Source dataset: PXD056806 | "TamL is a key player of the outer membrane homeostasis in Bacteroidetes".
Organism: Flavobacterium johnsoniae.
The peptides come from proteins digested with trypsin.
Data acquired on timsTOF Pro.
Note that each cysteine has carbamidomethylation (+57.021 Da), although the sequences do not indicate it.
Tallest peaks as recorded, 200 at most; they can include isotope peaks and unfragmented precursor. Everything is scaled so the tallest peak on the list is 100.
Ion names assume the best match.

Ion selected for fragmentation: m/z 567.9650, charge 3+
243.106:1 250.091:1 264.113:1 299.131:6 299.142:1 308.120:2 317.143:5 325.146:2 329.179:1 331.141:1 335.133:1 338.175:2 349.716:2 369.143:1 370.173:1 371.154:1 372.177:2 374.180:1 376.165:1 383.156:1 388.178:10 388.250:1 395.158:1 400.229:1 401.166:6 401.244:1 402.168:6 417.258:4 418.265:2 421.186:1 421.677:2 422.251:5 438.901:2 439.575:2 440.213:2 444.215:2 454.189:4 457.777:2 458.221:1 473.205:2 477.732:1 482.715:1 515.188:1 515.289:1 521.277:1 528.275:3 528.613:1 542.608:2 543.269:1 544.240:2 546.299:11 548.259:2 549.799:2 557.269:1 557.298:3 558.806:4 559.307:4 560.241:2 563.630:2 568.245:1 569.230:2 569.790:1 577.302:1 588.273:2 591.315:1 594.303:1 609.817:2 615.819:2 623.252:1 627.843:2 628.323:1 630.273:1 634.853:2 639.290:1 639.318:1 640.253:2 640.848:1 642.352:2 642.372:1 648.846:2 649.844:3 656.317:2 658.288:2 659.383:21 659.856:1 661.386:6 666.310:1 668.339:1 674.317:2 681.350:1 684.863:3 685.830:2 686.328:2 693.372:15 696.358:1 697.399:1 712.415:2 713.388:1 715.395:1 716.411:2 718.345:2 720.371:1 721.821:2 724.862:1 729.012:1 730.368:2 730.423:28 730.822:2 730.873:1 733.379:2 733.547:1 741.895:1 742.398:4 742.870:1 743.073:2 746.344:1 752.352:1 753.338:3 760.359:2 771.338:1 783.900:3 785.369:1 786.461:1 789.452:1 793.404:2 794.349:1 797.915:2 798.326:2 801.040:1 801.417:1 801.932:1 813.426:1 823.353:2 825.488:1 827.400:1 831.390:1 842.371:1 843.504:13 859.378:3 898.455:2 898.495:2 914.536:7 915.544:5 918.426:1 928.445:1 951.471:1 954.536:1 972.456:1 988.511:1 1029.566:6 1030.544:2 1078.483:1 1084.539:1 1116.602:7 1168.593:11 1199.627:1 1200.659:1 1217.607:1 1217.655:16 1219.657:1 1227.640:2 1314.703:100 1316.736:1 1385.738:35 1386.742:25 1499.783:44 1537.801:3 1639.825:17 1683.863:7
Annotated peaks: {"417.258": "y3", "546.299": "y4", "659.383": "y5", "730.423": "y6", "843.504": "y7", "422.251": "y7 2+", "914.536": "y8", "457.777": "y8 2+", "1029.566": "y9", "515.289": "y9 2+", "1116.602": "y10", "558.806": "y10 2+", "1217.655": "y11", "1314.703": "y12", "1385.738": "y13", "693.372": "y13 2+", "1499.783": "y14", "317.143": "b3", "388.178": "b4", "859.378": "b9", "972.456": "b10", "400.229": "y3-NH3", "642.352": "y5-NH3", "712.415": "y6-H2O", "713.388": "y6-NH3", "825.488": "y7-H2O", "549.799": "y10-H2O 2+", "1199.627": "y11-H2O", "648.846": "y12-H2O 2+", "684.863": "y13-NH3 2+", "299.131": "b3-H2O", "370.173": "b4-H2O", "371.154": "b4-NH3", "401.166": "int. PTSD", "559.307": "y10 2+ isotope", "915.544": "y8 isotope", "1386.742": "y13 isotope"}
Assignment: TTNAPTSDALALENRK
Confidence: very high
Modifications: none
Theoretical neutral mass: 1700.8693 Da
Error: +2.3 ppm
Explained intensity: 63%
Backbone bonds with an ion: 12 of 15
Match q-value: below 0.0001
From protein: Outer membrane protein TolC (SAMN05444388_102476, A0A1M5JCZ8)
Precursor neutral mass: 1700.873 Da
Residues the ladder does not order: N14-K16